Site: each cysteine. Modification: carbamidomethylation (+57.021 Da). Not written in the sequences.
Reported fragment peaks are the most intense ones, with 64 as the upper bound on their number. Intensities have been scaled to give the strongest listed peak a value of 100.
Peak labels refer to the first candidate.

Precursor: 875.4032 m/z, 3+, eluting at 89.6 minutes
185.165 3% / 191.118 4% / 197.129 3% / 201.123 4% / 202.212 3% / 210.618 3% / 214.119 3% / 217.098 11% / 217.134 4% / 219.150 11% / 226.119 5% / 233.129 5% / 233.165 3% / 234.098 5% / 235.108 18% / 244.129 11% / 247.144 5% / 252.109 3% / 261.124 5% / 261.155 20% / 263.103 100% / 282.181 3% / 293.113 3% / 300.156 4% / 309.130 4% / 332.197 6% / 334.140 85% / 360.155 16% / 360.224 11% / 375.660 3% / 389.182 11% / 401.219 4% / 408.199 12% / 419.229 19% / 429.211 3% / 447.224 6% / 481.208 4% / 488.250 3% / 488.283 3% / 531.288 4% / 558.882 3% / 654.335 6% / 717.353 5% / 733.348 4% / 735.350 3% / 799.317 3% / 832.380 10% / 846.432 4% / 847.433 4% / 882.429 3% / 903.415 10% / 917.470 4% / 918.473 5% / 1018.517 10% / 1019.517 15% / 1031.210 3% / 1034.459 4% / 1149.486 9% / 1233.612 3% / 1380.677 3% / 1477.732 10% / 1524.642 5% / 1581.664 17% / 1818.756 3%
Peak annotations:
y2 +NK 261.16
y3 +V 360.22
y4 +Q 488.28
y6 +ND 717.35
y7 +D 832.38
y8 +A 903.42
y9 +M 1034.46
y10 +D 1149.49
y13 +PMF 1524.64
y14 +G 1581.66
b2 +FD 263.10
b3 +A 334.14
b4 +I 447.22
y2-NH3 244.13
b4-H2O 429.21
a2 235.11
a4 419.23
int. VN 214.12
int. FV-CO 219.15
int. FV 247.14
int. GGH 252.11
int. DAI 300.16
int. GGHG 309.13
int. AIF 332.20
Rank 1: FDAIFVVGGHGPMFDMADNDQVNK
Confidence: secure
Formula: C116H170N30O36S2 | Bond coverage: 13 of 23 | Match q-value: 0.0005 | Measured neutral mass: 2623.188 Da | Termini: one end was not made by the enzyme

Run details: Enzymatic digestion was performed using trypsin. Acquisition instrument: Q Exactive.